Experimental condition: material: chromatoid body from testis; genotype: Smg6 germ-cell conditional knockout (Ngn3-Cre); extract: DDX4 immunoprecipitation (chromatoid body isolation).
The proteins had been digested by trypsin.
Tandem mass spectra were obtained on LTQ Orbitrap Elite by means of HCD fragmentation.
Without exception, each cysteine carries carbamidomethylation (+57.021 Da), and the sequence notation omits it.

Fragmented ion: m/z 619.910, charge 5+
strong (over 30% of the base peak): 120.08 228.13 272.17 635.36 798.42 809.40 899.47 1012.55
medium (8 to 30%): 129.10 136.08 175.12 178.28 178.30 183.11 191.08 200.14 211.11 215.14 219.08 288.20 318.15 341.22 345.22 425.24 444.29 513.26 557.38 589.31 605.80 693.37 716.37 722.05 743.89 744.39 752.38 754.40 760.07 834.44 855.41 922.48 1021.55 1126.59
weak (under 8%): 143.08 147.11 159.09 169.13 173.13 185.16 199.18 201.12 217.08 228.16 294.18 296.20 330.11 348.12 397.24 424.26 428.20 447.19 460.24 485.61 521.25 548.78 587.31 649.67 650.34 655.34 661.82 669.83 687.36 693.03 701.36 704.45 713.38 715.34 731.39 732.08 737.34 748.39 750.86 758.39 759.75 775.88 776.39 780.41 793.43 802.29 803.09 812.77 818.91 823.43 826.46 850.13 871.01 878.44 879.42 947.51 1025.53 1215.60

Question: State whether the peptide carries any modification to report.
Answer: No, nothing to report.

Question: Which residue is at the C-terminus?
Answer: It is arginine (R).

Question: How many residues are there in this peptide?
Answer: A total of 27 residues.

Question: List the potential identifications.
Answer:
- MSEVNEELSLIRNELQNAGIDNHEGKR (confidence 99%)

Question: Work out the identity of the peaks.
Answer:
  722.05 y(19)^3
  219.08 b(2)
  513.26 y(9)^2
  175.12 y(1)
  191.08 a(2)
  605.80 y(11)^2
  693.37 y(18)^3+i
  855.41 y(7)
  758.39 b(13)^2
  693.03 y(18)^3
  669.83 y(12)^2
  1025.53 y(9)
  879.42 b(15)^2
  655.34 y(17)^3
  548.78 y(10)^2
  759.75 y(20)^3
  330.11 b(3)-18
  802.29 b(7)-17
  701.36 b(12)^2
  447.19 b(4)
  428.20 y(7)^2
  348.12 b(3)
Probable co-eluting peptide: LNITYPMLFK [z=2] - y(1) 147.11, b(2) 228.13, y(2) 294.18, b(3) 341.22, y(5) 635.36, y(6) 798.42, y(7) 899.47, y(8) 1012.55